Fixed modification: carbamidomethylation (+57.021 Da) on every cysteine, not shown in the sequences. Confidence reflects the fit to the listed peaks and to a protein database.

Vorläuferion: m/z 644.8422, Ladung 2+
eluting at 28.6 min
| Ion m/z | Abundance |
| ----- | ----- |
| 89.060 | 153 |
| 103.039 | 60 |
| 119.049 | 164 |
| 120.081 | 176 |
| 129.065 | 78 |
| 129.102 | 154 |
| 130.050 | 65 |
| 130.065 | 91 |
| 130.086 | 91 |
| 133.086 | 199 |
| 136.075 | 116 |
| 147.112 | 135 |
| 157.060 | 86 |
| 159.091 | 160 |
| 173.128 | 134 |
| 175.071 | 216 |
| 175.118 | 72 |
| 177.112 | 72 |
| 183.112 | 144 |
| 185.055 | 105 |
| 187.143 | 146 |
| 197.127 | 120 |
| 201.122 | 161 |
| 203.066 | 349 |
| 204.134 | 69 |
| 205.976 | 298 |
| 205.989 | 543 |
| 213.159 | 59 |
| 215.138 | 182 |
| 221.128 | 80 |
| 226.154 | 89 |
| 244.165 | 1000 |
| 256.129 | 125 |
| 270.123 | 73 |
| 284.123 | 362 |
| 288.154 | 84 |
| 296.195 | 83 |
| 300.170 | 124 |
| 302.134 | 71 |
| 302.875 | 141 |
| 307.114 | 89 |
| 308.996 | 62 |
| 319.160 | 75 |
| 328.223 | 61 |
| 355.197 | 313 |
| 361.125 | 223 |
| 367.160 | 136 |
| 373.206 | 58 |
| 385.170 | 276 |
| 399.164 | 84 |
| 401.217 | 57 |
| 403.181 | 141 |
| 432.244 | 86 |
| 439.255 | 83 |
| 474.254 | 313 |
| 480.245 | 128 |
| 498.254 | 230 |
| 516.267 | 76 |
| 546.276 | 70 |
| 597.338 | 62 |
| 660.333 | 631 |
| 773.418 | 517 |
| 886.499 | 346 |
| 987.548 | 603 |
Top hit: N[+0.9840]SVTLIWTEPK (99%)
Formula: C59H93N13O19
Calculated monoisotopic mass: 1287.6711 Da
Cleavages seen: 9 of 10
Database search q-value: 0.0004
From protein: Titin (Ttn, A2ASS6)
Position in protein: 22077-22087
Stretches of unproven order: N1-S2
Ion assignments:
- 129.102: y1-H2O
- 130.086: y1-NH3
- 147.112: y1
- 159.091: Imm-W
- 173.128: internal VT-CO
- 175.071: a2
- 183.112: internal VT-H2O
- 185.055: b2-H2O
- 187.143: internal TL-CO
- 197.127: internal TL-H2O
- 201.122: internal VT
- 203.066: b2
- 215.138: internal TL
- 226.154: y2-H2O
- 244.165: y2
- 284.123: b3-H2O
- 288.154: internal SVT
- 300.170: internal IW
- 302.134: b3
- 328.223: internal TLI
- 355.197: y3-H2O
- 373.206: y3
- 385.170: b4-H2O
- 401.217: internal IWT
- 403.181: b4
- 474.254: y4
- 498.254: b5-H2O
- 516.267: b5
- 660.333: y5
- 773.418: y6
- 886.499: y7
- 987.548: y8

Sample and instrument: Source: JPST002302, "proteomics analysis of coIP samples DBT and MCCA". Sample source (organism): Mus musculus. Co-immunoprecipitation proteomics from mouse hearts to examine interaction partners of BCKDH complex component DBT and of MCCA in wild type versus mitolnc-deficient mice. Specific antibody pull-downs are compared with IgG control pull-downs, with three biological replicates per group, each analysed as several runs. Sample conditions: genotype: wild type; treatment: IgG control pull-down. Protease: trypsin. MS instrument: Q Exactive | fragmentation: HCD.